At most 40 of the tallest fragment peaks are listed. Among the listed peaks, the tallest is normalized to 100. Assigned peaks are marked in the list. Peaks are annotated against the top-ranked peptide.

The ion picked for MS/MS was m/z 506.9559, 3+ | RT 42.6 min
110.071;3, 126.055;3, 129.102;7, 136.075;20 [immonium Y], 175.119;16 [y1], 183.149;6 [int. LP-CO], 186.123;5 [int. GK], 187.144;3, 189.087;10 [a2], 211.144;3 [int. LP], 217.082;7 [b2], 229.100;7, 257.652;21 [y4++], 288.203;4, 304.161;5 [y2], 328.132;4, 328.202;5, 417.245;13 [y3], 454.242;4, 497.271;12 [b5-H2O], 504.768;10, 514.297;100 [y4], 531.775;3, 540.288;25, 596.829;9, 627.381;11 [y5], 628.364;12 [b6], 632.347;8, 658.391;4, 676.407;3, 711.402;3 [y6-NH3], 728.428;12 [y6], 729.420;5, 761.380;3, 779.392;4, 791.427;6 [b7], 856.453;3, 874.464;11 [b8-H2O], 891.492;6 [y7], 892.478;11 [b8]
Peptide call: SEGKLIYTLPLER
Assignment confidence: 99%
Modified residues: none
Formula: C69H115N17O21
Error: +0.3 ppm
Share of listed intensity explained: 71%
Protein: ABC-type organic anion transporter ABCA8 (ABCA8, O94911)
Location: 742-754
Order not fixed by the main ion series: S1-E2, G3-I6

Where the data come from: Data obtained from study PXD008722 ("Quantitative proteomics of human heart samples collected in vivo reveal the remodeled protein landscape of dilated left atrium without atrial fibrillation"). Sampled organism(s): Homo sapiens. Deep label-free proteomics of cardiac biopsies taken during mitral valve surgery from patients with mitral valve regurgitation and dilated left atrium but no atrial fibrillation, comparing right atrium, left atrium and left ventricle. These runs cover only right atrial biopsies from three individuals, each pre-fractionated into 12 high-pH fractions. The sample: material: right atrium biopsy; clinical group: mitral valve regurgitation; fraction: 10. Digestion enzyme: trypsin. Instrument: Q Exactive (fragmentation by HCD).